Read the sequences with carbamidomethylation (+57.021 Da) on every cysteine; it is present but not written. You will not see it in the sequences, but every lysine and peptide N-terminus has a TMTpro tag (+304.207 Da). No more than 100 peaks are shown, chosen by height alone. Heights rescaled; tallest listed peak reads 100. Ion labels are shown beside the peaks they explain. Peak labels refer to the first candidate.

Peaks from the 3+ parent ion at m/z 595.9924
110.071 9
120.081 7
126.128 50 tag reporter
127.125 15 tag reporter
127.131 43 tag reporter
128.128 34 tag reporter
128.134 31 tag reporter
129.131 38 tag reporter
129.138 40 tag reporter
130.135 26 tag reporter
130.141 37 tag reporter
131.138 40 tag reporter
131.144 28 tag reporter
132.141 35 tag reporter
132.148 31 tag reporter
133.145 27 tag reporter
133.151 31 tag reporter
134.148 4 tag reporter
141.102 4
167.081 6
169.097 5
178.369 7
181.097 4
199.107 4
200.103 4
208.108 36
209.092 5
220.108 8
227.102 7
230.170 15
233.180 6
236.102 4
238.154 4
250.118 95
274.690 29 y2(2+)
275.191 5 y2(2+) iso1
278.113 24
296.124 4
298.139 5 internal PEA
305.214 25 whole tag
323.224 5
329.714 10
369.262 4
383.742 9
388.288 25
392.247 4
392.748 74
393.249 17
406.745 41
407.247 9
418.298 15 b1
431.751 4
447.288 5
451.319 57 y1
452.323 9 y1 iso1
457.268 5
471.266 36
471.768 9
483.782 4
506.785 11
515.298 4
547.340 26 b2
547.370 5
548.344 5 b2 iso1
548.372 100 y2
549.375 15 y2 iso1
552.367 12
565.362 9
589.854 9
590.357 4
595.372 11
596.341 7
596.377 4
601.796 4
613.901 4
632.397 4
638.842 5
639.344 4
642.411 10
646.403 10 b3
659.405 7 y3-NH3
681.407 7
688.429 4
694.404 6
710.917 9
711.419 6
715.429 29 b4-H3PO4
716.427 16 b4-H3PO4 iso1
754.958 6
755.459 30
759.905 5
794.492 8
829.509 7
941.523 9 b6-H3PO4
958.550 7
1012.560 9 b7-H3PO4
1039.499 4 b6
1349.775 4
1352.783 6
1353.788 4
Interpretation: LEVS[Phospho]PEAQPK [99%]
Modified residues: phosphorylation on S4
Chemical formula: C64[13C]14H131N14[15N]4O26P
Monoisotopic mass: 1784.9571 Da
Error: -0.9 ppm
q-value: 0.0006
Protein: Rab11 family-interacting protein 1 (Rab11fip1, E9Q8L9)
Position in protein: 538-547
Protein's organism: Mus musculus
Residues whose order the peaks leave open: S4-E6, A7-Q8

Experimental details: Source species: Mus musculus. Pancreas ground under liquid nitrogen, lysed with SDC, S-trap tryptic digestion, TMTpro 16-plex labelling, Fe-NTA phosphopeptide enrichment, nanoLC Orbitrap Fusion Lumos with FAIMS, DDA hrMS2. The proteins underwent trypsin digestion. The peptide ions were fragmented by HCD; the mass spectrometer was Orbitrap Fusion Lumos.